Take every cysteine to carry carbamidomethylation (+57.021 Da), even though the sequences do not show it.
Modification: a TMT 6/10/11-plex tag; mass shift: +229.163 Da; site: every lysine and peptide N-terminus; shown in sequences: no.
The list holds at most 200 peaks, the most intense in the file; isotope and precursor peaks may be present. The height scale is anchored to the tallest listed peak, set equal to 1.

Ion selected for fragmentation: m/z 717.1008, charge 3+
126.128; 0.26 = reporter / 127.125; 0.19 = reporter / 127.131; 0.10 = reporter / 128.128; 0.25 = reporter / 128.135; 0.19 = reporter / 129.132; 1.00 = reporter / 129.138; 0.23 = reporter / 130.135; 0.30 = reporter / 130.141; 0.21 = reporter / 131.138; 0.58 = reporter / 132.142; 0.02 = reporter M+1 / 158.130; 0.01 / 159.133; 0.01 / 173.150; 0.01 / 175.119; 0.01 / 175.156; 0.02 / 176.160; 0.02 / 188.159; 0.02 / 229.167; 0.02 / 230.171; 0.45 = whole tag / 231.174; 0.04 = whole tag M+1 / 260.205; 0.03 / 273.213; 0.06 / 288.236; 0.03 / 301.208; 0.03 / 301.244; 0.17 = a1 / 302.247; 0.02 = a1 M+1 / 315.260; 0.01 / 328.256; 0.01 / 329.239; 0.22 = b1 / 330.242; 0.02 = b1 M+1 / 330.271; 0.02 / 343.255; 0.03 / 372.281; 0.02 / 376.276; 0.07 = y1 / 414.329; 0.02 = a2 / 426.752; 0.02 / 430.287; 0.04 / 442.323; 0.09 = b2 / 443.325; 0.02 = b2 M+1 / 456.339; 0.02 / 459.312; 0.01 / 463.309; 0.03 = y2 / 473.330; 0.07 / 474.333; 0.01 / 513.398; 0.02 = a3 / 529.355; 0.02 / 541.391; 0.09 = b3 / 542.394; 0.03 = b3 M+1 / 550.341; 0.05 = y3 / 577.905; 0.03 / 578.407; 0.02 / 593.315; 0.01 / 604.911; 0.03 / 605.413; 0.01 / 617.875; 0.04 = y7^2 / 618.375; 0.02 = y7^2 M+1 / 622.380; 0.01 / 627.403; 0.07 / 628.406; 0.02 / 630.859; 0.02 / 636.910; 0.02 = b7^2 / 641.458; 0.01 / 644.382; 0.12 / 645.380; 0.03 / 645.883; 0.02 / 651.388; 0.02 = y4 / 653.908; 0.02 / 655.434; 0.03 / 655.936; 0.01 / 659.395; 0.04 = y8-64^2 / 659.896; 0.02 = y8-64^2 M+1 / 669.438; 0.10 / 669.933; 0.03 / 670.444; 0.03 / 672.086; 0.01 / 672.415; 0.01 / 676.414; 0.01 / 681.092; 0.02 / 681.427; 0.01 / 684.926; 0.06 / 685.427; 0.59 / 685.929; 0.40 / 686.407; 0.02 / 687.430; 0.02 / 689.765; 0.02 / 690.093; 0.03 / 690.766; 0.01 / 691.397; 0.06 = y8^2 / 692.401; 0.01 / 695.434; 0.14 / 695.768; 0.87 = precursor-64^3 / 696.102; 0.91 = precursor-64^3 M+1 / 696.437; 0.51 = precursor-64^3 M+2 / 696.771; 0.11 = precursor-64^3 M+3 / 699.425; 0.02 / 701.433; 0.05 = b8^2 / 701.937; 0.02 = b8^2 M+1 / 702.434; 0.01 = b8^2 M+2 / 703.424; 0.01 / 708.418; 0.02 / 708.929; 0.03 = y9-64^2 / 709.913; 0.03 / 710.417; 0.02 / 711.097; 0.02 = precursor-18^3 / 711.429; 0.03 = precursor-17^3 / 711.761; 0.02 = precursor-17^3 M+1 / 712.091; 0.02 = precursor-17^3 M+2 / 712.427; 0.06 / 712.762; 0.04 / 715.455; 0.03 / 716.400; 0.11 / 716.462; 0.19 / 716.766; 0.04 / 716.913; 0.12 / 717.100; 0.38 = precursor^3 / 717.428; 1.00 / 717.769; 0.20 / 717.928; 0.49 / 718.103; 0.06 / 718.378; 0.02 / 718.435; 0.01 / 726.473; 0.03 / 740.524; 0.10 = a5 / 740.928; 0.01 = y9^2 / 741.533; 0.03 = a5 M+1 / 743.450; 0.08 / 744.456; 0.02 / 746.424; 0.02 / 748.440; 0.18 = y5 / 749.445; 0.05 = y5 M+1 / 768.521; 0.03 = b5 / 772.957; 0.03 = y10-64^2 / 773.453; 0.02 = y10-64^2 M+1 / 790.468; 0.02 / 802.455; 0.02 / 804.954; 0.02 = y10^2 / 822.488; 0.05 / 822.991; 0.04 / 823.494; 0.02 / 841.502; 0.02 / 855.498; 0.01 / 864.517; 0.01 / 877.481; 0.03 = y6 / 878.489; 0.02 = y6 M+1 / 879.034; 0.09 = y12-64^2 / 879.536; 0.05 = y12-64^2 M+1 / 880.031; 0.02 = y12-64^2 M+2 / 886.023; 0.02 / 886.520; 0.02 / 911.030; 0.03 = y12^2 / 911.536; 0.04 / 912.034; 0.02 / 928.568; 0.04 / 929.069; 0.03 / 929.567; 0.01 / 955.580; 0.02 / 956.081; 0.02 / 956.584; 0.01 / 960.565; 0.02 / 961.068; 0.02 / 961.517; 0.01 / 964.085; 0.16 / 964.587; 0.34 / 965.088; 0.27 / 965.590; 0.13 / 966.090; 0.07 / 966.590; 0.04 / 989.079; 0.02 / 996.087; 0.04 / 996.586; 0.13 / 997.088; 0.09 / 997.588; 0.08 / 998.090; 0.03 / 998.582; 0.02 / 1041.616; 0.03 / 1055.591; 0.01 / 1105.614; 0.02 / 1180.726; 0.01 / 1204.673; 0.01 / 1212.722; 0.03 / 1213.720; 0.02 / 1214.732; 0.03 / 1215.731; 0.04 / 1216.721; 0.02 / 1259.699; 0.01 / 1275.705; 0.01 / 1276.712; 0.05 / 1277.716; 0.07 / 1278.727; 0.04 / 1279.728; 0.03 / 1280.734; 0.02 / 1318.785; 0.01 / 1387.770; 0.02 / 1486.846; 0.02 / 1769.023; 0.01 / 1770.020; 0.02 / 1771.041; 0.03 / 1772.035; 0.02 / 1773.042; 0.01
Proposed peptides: {"VLVQVM[Oxidation]KEPTSSK": "99%"}
PTMs: oxidation on M6; Formula: C87[13C]12H172N19[15N]3O27S; Precursor mass error: +0.4 ppm; Explained intensity: 53%; Backbone bonds with an ion: 12 of 12; Order taken from the database: none
Likely also present: VTVDVPAM[Oxidation]K (2+), giving b2 430.29, b3 529.36, b4 644.38, b5 743.45, y5 790.47, b7 911.54, y8 1105.61

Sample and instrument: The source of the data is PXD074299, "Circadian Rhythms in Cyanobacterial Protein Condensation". The sample is from Synechococcus elongatus PCC 7942 = FACHB-805. Sample conditions: strain: PCC 7942; time: dusk; extract: insoluble pellet fraction. The digestion used trypsin. Spectra from Orbitrap Fusion Lumos, fragmentation method HCD.